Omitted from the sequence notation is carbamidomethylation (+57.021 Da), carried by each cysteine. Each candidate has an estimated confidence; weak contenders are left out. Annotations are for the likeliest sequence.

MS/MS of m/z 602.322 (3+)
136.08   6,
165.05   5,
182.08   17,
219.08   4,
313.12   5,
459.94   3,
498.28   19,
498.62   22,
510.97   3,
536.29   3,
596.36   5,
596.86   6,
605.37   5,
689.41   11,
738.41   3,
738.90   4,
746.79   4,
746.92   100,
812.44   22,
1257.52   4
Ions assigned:
b14++	746.92
b15++	812.44
y1	182.08
b13++	689.41
immonium Y	136.08
b11-H2O++ 13C	596.86
y2	313.12
b11++	605.37
b11-H2O++	596.36
b14-NH3++	738.41
Putative IDs:
- TRPKARKQGVSPADMY, probability 90%
Mods: none | Explained intensity: 72% | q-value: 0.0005 | Species: Mus musculus | Specificity: one end was not made by the enzyme | Order taken from the database: T1-S11, P12-A13

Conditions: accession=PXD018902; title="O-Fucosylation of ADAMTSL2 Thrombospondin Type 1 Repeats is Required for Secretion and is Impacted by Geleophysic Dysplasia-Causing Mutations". Sample organism: Mus musculus. Sample conditions: strain: HEK293T (expression host); material: purified recombinant ADAMTSL2-Myc-6xHis protein. The protease here was chymotrypsin. How were the spectra acquired? On Q Exactive, using HCD.